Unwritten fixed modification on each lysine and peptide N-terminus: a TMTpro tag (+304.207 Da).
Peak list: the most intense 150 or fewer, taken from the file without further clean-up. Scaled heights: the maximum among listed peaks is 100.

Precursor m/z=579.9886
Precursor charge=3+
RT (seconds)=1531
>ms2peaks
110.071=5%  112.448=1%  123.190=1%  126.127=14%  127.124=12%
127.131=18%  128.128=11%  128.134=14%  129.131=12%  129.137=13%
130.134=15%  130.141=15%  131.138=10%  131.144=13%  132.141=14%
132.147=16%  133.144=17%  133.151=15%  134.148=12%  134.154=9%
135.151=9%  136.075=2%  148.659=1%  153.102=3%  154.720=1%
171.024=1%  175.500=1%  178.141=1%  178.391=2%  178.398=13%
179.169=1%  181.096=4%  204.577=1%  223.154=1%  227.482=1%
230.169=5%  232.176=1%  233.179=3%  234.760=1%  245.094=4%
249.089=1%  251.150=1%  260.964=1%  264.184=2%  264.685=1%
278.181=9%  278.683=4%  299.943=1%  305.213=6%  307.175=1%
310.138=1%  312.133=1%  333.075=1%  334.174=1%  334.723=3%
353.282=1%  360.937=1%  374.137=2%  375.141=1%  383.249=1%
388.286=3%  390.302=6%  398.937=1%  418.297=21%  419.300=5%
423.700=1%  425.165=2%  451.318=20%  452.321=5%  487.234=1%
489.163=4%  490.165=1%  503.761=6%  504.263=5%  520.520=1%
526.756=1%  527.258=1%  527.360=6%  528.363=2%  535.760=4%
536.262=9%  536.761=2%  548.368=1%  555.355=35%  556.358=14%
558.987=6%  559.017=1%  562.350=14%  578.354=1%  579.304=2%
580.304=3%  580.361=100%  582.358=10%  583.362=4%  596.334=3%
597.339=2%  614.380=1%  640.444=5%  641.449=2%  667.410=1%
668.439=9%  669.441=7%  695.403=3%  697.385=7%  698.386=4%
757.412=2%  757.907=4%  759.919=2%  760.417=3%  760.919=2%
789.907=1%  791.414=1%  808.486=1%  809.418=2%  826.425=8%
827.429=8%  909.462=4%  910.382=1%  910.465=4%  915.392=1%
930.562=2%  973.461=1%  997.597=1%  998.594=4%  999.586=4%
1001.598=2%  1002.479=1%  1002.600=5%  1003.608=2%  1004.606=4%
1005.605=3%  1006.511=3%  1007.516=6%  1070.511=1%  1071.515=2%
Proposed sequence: IHLPM[+15.9949]EDMK (prob. 0.99)
Modifications: oxidation on M5
Monoisotopic mass: 1736.9450 Da
Precursor mass error: -0.6 ppm
Intensity explained: 64%
Bonds covered: 8 of 8
Source protein: Small ribosomal subunit protein uS8m (MRPS8, Q03799)
Residues: 99-107
Organism: Saccharomyces cerevisiae
Neutral mass: 1736.944 Da
Explained peaks: 110.071 = imm(H); 126.127 = tag reporter; 127.124 = tag reporter; 127.131 = tag reporter; 128.128 = tag reporter; 128.134 = tag reporter; 129.131 = tag reporter; 129.137 = tag reporter; 130.134 = tag reporter; 130.141 = tag reporter; 131.138 = tag reporter; 131.144 = tag reporter; 132.141 = tag reporter; 132.147 = tag reporter; 133.144 = tag reporter; 133.151 = tag reporter; 134.148 = tag reporter; 134.154 = tag reporter; 135.151 = tag reporter; 223.154 = internal-HL-CO; 245.094 = internal-PM[+15.9949]; 251.150 = internal-HL; 278.181 = b2++; 278.683 = b2++ isotope; 305.213 = cleaved tag; 334.723 = b3++; 374.137 = internal-PM[+15.9949]E; 383.249 = b4++; 390.302 = a1; 418.297 = b1; 419.300 = b1 isotope; 451.318 = y1; 452.321 = y1 isotope; 487.234 = y5++; 489.163 = internal-PM[+15.9949]ED; 490.165 = internal-PM[+15.9949]ED isotope; 503.761 = y6-CH4SO++; 504.263 = y6-CH4SO++ isotope; 526.756 = y6-H2O++; 527.258 = y6-H2O++ isotope; 527.360 = a2; 528.363 = a2 isotope; 535.760 = y6++; 555.355 = b2; 556.358 = b2 isotope; 582.358 = y2; 583.362 = y2 isotope; 640.444 = a3; 641.449 = a3 isotope; 668.439 = b3; 669.441 = b3 isotope; 697.385 = y3; 698.386 = y3 isotope; 826.425 = y4; 827.429 = y4 isotope; 909.462 = y5-CH4SO; 973.461 = y5; 1006.511 = y6-CH4SO; 1070.511 = y6

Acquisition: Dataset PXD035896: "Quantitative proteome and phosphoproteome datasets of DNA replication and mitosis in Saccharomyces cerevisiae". The biological material was derived from Saccharomyces cerevisiae. The study profiles proteome and phosphoproteome changes during S-phase progression and mitotic arrest in budding yeast. Triplicate cultures were synchronized in G1 with alpha factor and released into fresh medium (harvested at 30 and 40 min, early and late S-phase) or into nocodazole (harvested at 90 min, mitotic arrest). Samples were multiplexed with TMT isobaric tags. The protease here was trypsin. How were the ions fragmented? By HCD.